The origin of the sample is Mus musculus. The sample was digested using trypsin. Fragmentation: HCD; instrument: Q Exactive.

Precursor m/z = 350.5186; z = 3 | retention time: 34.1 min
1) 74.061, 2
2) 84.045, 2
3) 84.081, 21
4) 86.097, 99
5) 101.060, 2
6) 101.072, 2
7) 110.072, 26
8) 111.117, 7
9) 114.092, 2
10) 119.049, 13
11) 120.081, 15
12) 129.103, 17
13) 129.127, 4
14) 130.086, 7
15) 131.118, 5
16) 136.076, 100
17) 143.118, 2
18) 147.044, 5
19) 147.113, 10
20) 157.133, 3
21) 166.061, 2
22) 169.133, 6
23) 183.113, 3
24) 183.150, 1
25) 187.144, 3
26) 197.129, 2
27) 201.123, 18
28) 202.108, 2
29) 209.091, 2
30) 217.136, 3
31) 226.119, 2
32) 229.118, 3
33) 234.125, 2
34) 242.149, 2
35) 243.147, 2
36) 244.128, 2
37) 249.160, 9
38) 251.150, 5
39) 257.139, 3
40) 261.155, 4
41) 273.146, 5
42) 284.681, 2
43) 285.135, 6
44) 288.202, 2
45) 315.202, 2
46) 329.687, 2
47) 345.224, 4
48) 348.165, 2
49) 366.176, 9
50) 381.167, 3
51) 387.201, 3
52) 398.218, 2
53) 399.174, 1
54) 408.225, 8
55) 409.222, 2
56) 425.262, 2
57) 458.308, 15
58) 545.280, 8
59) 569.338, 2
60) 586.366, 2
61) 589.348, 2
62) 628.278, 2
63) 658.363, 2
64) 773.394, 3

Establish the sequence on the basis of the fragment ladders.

The precursor has m/z 350.5186 and charge 3+, which gives a neutral mass of 1048.534 Da.

Here is the y series, read from the C-terminus and starting from water plus a proton (19.018):
y1 147.113: +128.095 = K
y2 261.155: +114.042 = N
y3 408.225: +147.070 = F
y4 545.280: +137.055 = H
y5 658.363: +113.083 = L/I
y6 773.394: +115.031 = D
MH+ - last y ion: 276.15 = a gap (could be L/I + Y, in either order)

Result: <276.15>DLHFNK, incomplete where a mass is shown. Mass does not tell L from I, so L stands for either.

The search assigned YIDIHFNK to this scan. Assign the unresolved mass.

The gap of 276.15 is YI, calculated 276.147.
Total: 1048.534 Da calculated, 1048.534 Da from the precursor.

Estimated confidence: confident
Ions assigned:
y1 147.113
y1²⁺ 74.061
y2 261.155
y3 408.225
y4 545.280
y4²⁺ 273.146
y5 658.363
y5²⁺ 329.687
y6 773.394
y6²⁺ 387.201
y1-H2O 129.103
y1-NH3 130.086
y2-H2O 243.147
y2-NH3 244.128
a2 249.160
int(ID-CO) 201.123
int(ID) 229.118
int(IH) 251.150
int(HF-CO) 257.139
int(HF) 285.135
int(DIH) 366.176
int(IHF) 398.218
int(HFN) 399.174
imm. K-NH3 84.081
imm. L/I 86.097
imm. H 110.072
imm. F 120.081
imm. Y 136.076